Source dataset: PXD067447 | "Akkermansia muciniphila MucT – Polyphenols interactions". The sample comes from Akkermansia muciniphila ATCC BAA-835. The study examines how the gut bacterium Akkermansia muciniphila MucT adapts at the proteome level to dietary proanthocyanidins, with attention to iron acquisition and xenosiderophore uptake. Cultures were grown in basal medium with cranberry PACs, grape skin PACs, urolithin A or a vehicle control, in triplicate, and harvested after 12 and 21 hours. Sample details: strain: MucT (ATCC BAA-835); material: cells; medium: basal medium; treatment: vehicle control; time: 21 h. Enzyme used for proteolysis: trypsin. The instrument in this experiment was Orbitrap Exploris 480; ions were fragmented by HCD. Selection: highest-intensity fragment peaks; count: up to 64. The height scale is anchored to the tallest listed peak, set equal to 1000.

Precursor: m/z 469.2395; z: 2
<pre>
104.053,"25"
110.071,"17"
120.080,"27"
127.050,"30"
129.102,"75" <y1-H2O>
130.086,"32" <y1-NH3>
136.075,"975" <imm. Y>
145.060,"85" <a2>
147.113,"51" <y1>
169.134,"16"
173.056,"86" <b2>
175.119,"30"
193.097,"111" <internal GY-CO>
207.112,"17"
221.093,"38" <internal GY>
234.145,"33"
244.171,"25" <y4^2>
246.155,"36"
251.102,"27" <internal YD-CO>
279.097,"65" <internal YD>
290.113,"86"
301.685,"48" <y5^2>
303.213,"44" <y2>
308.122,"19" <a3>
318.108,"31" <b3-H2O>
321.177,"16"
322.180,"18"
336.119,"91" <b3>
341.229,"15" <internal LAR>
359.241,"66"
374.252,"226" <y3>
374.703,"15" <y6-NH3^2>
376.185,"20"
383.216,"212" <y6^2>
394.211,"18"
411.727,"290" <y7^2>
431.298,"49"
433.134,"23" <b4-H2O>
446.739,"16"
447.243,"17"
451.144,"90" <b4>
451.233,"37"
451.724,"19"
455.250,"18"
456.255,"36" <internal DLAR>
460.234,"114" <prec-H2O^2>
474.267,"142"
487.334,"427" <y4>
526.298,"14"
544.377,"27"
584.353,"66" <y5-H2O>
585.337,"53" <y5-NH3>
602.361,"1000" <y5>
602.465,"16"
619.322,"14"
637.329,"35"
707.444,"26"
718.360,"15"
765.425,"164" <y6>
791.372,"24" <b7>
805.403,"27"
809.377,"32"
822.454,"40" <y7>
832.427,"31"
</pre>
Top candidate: DGYDLARK
Posterior probability: 99%
Modified residues: none
Calculated monoisotopic mass: 936.4665 Da
Bond coverage: 7 of 7
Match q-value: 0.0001
Protein's organism: Akkermansia muciniphila
Precursor neutral mass: 936.464 Da
Order taken from the database: none